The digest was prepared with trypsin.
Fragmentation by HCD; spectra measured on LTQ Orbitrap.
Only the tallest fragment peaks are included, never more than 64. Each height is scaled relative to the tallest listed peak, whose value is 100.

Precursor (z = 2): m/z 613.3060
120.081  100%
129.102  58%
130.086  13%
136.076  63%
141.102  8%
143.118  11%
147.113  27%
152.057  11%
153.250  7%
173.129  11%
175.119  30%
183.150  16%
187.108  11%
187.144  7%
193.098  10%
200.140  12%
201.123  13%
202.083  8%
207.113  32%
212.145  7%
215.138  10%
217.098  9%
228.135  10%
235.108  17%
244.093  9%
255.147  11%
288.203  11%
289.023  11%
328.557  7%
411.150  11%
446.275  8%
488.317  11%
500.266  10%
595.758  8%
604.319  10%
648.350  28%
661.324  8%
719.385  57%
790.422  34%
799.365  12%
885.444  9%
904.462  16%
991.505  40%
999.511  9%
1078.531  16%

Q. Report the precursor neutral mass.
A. 1224.597 Da, found by subtracting 1.00728 from the m/z and multiplying the difference by 2.

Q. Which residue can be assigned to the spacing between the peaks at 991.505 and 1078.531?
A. Observed difference: 87.026. Matching residue: serine (S). Residue mass: 87.032.

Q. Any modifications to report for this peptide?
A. Yes. What should be reported: carbamidomethylation on C7.

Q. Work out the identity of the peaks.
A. 120.081 = imm. F; 173.129 = internal TV-CO; 175.119 = y1; 201.123 = internal TV; 202.083 = internal SN; 207.113 = a2; 217.098 = b2-H2O; 235.108 = b2; 288.203 = y2; 488.317 = y4; 648.350 = y5; 719.385 = y6; 790.422 = y7; 904.462 = y8; 991.505 = y9; 1078.531 = y10

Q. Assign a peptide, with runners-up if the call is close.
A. FSSNAAC(cam)TVLR (0.99)

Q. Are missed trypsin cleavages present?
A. None.

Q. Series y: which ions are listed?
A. y1, y2, y4, y5, y6, y7, y8, y9 and y10.

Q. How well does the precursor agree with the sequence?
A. Theoretical m/z 613.3033; mass error +4.4 ppm.